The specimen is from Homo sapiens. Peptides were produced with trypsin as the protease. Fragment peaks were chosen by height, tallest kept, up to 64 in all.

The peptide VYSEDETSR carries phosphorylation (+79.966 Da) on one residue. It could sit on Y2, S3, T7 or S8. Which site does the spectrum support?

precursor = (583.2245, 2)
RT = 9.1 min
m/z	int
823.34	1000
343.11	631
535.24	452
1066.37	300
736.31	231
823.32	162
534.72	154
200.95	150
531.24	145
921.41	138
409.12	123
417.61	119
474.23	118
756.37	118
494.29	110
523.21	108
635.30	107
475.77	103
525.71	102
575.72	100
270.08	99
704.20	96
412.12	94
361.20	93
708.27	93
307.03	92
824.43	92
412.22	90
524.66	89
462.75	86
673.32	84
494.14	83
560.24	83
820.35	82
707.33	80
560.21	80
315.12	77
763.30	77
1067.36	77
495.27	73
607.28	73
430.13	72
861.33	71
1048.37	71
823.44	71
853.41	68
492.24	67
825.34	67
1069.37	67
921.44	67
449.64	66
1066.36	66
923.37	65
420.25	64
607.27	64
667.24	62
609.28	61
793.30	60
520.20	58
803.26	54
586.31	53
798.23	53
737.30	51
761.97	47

There is a fit between b2 at 343.11 and y7 at 823.34 and Y2, and none between b2 at 343.11 and y7 at 823.34 and S3. A fit to b2 at 343.11, y6 at 736.31 and y7 at 823.34 is obtained with Y2 and not with T7. The signal assigned to b2 at 343.11, y6 at 736.31 and y7 at 823.34 is compatible with Y2 and not with S8. Y2 bears the modification, and the peptide is VY[Phospho]SEDETSR.

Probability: 99%
Annotation: 492.24 (y4), 607.27 (y5 +D), 736.31 (y6 +E), 823.34 (y7 +S), 1066.37 (y8 +Y[Phospho]), 343.11 (b2 +VY[Phospho]), 474.23 (y4-18), 1048.37 (y8-18), 412.12 (b3-18)